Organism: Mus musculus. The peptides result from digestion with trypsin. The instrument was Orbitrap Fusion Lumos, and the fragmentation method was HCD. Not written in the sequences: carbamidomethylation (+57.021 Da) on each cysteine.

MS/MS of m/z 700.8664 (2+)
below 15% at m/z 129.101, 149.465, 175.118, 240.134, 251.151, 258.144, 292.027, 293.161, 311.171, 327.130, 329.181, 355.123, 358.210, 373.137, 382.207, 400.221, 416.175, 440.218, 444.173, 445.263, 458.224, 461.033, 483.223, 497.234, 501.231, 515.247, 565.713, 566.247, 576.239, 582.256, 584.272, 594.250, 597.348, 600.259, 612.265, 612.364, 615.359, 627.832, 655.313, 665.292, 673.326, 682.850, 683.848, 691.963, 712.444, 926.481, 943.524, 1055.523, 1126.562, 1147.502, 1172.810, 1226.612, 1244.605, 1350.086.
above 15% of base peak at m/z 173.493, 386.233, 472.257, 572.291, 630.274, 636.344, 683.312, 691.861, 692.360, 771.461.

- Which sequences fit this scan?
  EKAEGDAAALNRR
Probability correct: 99%
Next best: none found

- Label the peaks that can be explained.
    175.118 y1
  240.134 b2-H2O
  258.144 b2
  311.171 b3-H2O
  329.181 b3
  373.137 int(AEGD)
  386.233 y7^2+
  440.218 b4-H2O
  445.263 y3
  458.224 b4
  472.257 y9^2+
  497.234 b5-H2O
  515.247 b5
  572.291 y11^2+
  612.265 b6-H2O
  612.364 y5-NH3
  627.832 y12-NH3^2+
  630.274 b6
  636.344 y12^2+
  691.861 precursor-H2O^2+
  692.360 precursor-NH3^2+
  771.461 y7
  926.481 y9-NH3
  1055.523 y10-NH3
  1126.562 y11-NH3
  1226.612 b12

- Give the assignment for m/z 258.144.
  Ion: b2. m/z: 258.144. Corresponds to the first 2 residues (EK), charge 1+.

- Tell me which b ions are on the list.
  b2, b3, b4, b5, b6 and b12.

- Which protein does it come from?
  Tropomyosin alpha-4 chain (Tpm4, Q6IRU2), residues 43 to 55.